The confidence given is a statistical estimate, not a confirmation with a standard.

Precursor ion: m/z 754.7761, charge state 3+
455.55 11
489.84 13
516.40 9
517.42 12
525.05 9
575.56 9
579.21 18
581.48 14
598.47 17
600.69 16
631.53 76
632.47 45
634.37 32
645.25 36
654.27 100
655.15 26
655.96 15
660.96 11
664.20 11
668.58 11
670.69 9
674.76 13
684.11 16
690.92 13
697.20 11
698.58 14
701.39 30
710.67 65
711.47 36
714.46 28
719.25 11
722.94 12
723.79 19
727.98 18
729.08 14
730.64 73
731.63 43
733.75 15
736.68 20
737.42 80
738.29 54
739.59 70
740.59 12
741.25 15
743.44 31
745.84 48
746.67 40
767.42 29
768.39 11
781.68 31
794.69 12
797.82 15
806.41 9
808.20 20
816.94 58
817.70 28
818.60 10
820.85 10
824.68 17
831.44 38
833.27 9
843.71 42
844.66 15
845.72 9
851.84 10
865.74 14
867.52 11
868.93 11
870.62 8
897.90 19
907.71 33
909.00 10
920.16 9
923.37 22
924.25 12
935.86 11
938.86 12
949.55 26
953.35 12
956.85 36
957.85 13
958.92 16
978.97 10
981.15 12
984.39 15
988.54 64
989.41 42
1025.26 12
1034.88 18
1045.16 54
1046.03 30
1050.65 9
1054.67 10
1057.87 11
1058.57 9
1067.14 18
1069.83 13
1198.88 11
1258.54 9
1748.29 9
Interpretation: QIVDAAPVIASQLLLVDEVIR
Probability: 90%
Mods: none
Calculated monoisotopic mass: 2261.2995 Da
Intensity explained: 34%
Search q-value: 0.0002
Precursor neutral mass: 2261.306 Da
Order not shown by the fragments: Q1-A5, P7-V8, A10-Q12, I20-R21
Peak identities:
516.40	y4
581.48	b6-NH3
598.47	b6
631.53	y5
645.25	b13-H2O++
654.27	b13++
710.67	b14++
730.64	y6
731.63	y6 isotope
767.42	b15++
794.69	b8
816.94	b16++
833.27	y15++
843.71	y7
844.66	y7 isotope
868.93	y16++
907.71	b9
938.86	b18++
956.85	y8
957.85	y8 isotope
988.54	b19++
1069.83	y9

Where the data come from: The sample was taken from Selaginella moellendorffii. Conditions of this sample: run type: fraction series; material: green tissue; extract: native protein extract, size exclusion chromatography; fraction: SEC fraction 05. The proteins underwent trypsin digestion. What were the spectra measured on? Orbitrap Fusion Lumos. Fragments were measured at unit resolution, so match them within 0.5 m/z.